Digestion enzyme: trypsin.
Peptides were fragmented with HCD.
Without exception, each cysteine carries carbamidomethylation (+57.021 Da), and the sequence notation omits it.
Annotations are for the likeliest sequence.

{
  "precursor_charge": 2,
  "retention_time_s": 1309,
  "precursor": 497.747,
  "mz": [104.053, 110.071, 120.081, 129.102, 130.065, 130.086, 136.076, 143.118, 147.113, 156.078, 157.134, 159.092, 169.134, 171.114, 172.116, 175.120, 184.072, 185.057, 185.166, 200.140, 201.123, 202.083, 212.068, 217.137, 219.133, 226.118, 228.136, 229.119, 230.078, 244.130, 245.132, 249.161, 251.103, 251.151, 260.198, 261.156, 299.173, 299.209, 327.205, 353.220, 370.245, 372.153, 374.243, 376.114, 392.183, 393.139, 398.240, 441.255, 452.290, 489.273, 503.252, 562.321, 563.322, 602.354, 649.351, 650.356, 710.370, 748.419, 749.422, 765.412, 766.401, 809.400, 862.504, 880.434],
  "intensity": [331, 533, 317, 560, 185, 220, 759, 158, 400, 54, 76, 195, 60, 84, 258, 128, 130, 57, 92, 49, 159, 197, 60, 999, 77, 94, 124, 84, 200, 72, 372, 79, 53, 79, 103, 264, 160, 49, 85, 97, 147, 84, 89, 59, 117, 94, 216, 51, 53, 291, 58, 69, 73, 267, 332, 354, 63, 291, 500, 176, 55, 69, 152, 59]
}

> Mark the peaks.
147.113 = y1+, 261.156 = y2+, 374.243 = y3+, 489.273 = y4+, 602.354 = y5+, 765.412 = y6+, 880.434 = y7+, 230.078 = b2+, 393.139 = b3+, 129.102 = y1-H2O+, 130.086 = y1-NH3+, 244.130 = y2-NH3+, 212.068 = b2-H2O+, 376.114 = b3-NH3+, 202.083 = a2+, 392.183 = int. DYI, 136.076 = imm(Y)

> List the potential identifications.
NDYIDINK (prob. 0.99)